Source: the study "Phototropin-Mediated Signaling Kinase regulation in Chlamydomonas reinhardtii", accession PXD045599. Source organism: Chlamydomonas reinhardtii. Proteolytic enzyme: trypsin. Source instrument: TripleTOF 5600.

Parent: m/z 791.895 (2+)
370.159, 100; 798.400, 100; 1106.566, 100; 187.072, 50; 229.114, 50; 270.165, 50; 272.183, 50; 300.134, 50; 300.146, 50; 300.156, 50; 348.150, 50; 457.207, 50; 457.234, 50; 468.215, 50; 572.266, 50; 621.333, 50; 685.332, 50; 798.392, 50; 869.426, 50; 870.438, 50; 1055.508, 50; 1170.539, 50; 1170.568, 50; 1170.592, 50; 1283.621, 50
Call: GEIIDGEALLDM[Oxidation]YK (very strong)
Mods: oxidation on M12; Theoretical neutral mass: 1581.7596 Da; Protein's organism: Chlamydomonas reinhardtii; Precursor neutral mass: 1581.775 Da
Matched peaks:
187.07 → b_2
300.16 → b_3
457.21 → y_3
798.40 → y_6
1055.51 → y_9
1170.54 → y_10
1283.62 → y_11